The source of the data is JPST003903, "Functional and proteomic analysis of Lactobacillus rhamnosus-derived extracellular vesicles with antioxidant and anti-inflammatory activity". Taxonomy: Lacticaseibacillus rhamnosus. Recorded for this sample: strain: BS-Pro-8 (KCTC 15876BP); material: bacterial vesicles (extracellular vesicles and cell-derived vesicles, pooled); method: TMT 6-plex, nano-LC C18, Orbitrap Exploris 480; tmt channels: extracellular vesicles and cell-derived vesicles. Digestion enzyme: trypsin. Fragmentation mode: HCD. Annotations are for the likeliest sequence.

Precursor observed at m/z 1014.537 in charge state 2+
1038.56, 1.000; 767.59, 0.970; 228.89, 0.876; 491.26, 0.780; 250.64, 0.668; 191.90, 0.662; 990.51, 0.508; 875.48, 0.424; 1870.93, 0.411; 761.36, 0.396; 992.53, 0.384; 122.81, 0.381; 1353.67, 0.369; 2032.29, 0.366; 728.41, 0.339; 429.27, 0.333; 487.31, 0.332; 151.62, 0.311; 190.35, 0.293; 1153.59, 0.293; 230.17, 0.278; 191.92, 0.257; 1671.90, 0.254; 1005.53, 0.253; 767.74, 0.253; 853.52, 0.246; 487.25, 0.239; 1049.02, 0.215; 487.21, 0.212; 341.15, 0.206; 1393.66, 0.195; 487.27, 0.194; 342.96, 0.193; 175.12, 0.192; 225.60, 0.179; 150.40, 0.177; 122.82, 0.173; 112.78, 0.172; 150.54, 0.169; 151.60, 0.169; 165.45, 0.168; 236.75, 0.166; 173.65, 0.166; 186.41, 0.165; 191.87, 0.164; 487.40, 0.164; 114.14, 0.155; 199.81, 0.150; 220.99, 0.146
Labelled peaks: 175.12 (y1 +R), 1038.56 (y9), 1153.59 (y10 +D), 429.27 (b2 +[TMT6plex]-QA), 728.41 (b5 +GLE), 875.48 (b6 +F), 990.51 (b7 +D), 1005.53 (prec-H2O^2), 230.17 (tag ion)
Proposed sequence: [TMT6plex]-QAGLEFDQAYTSVLTR [fairly high, 90%]
Monoisotopic mass: 2027.0527 Da
Cleavages seen: 5 of 15
Protein match: 2,3-bisphosphoglycerate-dependent phosphoglycerate mutase (gpmA, A0A2A5L7N8)